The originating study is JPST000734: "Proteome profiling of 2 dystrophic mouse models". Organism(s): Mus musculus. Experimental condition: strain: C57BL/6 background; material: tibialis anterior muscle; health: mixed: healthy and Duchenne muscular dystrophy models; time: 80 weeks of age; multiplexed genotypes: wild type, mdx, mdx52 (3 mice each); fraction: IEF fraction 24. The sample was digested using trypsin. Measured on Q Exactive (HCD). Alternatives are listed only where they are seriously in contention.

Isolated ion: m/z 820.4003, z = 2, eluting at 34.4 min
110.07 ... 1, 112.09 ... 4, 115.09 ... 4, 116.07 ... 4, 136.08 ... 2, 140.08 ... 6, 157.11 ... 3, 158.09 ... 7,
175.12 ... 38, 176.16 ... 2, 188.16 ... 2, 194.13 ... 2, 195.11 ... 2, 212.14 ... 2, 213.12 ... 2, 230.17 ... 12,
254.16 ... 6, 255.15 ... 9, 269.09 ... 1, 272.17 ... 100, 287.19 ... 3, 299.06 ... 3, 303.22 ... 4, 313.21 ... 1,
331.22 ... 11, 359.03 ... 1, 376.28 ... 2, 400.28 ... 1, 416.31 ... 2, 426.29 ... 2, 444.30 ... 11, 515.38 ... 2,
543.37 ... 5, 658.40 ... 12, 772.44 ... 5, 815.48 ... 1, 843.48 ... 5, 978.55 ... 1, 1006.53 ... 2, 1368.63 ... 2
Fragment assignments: 175.12 y1; 272.17 y2; 331.22 b1; 444.30 b2; 543.37 b3; 658.40 b4; 772.44 b5; 843.48 b6; 1006.53 b7; 1368.63 b10; 157.11 y1-H2O; 158.09 y1-NH3; 254.16 y2-H2O; 255.15 y2-NH3; 426.29 b2-H2O; 303.22 a1; 416.31 a2; 515.38 a3; 815.48 a6; 978.55 a7; 112.09 imm R-NH3; 136.08 imm Y; 230.17 tag ion
Likeliest peptide: (+229.16)-TLVDNAYSC(+57.02)DPR
Match probability: 0.99
Mods: a TMT 6/10/11-plex tag on the N-terminus and carbamidomethylation on C9
Elemental formula: C66[13C]4H111N18[15N]O24S
Theoretical neutral mass: 1638.7875 Da
Share of listed intensity explained: 86%
Source protein: DnaJ homolog subfamily C member 2 (Dnajc2, P54103)
Position in protein: 268-279
Protein's organism: Mus musculus
Observed mass: 1638.786 Da
Residues whose order the peaks leave open: S8-D10